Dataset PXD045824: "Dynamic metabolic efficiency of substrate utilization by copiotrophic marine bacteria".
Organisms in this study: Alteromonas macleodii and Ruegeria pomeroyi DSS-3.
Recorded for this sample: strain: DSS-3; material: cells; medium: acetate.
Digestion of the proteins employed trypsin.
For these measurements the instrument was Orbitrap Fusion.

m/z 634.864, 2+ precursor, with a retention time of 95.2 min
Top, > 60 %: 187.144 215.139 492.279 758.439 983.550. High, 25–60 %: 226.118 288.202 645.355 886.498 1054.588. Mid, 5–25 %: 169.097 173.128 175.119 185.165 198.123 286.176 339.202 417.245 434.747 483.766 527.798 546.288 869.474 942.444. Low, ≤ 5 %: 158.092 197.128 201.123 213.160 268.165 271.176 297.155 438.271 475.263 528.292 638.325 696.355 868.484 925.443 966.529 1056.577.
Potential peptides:
1. TLAPQLVEELR (secure)
Modified residues: none
Bonds covered: 9 of 10
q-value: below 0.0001
Protein match: Methylmalonyl-CoA mutase (SPO1105, Q5LUE9)
Location: 644-654
Precursor neutral mass: 1267.713 Da
Stretches of unproven order: T1-L2
Peak annotations:
175.119  y1
288.202  y2
417.245  y3
546.288  y4
645.355  y5
758.439  y6
886.498  y7
983.550  y8
492.279  y8 2+
1054.588  y9
527.798  y9 2+
215.139  b2
286.176  b3
158.092  y1-NH3
271.176  y2-NH3
868.484  y7-H2O
869.474  y7-NH3
434.747  y7-H2O 2+
966.529  y8-NH3
483.766  y8-NH3 2+
197.128  b2-H2O
268.165  b3-H2O
187.144  a2
169.097  internal AP
185.165  internal LV-CO
198.123  internal PQ-CO
213.160  internal LV
226.118  internal PQ
297.155  internal APQ
339.202  internal PQL
438.271  internal PQLV
696.355  internal PQLVEE